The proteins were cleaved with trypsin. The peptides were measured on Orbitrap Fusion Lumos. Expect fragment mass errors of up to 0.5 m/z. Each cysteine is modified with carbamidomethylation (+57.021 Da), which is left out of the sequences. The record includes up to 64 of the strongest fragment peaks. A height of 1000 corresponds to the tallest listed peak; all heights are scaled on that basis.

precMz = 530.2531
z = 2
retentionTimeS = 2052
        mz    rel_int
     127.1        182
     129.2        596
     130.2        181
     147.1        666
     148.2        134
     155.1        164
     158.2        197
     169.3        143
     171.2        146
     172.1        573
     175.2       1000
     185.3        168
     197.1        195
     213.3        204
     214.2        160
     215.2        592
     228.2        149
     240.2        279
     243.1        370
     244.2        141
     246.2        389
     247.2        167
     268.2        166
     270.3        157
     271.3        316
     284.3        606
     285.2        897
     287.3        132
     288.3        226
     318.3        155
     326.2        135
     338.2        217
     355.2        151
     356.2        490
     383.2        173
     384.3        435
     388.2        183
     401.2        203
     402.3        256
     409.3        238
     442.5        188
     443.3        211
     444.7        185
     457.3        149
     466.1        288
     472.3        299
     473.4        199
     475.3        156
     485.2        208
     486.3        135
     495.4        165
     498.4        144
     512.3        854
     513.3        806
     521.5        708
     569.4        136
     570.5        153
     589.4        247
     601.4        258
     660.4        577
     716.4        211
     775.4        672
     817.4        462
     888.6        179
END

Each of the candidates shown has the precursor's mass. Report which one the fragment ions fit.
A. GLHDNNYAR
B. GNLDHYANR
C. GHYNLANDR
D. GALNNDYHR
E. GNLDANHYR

Result: E, GNLDANHYR. Matching b and y ions: 6 for A, 9 for B, 4 for C, 7 for D and 12 for E.

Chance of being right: 0.99
Fragment matches:
b2-NH3: 155.1
y1-NH3: 158.2
b2: 172.1
y1: 175.2
b3-NH3: 268.2
b3: 285.2
y2: 338.2
b4-NH3: 383.2
y6^2: 388.2
a5 or b8^2: 443.3
y3-H2O: 457.3
y3: 475.3
parent-H2O^2: 521.5
y4: 589.4
y5: 660.4
y6: 775.4
y7: 888.6